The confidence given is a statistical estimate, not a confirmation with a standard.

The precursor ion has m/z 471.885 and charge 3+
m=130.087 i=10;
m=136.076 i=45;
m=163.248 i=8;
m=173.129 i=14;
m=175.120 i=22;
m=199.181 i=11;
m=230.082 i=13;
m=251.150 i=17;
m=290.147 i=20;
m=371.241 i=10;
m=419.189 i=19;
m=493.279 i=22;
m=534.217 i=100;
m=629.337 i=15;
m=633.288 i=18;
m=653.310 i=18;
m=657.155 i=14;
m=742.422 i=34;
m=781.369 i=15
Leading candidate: IHLEC[Carbamidomethyl]QVDEDR
Assignment confidence: 0.99
Mods: carbamidomethylation on C5 | Calculated mass: 1412.6354 Da | Bonds covered: 8 of 10 | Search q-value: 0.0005 | Source protein: Titin (Ttn, A2ASS6) | Measured neutral mass: 1412.633 Da
Annotated peaks: 175.120 [y1], 251.150 [b2], 290.147 [y2], 419.189 [y3], 493.279 [b4], 534.217 [y4], 633.288 [y5], 653.310 [b5], 781.369 [b6]

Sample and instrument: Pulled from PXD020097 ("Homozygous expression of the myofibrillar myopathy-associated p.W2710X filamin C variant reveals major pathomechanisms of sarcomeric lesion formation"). Sample species: Mus musculus. Conditions of this sample: material: soleus muscle fiber sarcoplasm, laser-microdissected; extract: tryptic digest. Enzymatic digestion was performed using trypsin. The mass spectrometer was Q Exactive.